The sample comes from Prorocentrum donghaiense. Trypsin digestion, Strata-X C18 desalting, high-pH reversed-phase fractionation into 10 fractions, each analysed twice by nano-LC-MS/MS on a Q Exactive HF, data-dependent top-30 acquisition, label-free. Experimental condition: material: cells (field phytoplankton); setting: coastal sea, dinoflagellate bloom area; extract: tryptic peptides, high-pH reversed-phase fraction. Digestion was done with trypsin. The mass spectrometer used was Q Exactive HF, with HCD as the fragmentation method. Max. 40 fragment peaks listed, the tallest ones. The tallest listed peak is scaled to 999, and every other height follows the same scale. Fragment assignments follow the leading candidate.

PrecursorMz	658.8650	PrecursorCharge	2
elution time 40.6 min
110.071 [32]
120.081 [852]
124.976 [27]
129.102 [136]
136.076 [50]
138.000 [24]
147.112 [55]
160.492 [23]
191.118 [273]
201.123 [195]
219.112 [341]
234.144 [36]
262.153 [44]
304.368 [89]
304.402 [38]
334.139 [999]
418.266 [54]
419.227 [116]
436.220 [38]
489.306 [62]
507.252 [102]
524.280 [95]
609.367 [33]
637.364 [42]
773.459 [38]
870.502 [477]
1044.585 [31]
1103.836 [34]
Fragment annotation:
y1: 147.112
y2: 234.144
y4: 418.266
y5: 489.306
y9: 870.502
b2: 219.112
b3: 334.139
y1-H2O: 129.102
a2: 191.118
IS internal: 201.123
PNGLAA internal: 524.280
imm F: 120.081
Call: FADIPNGLAAISK [50%]; FADIPNGLAALSK [50%]
Leucine and isoleucine cannot be told apart here.
Precursor neutral mass: 1315.715 Da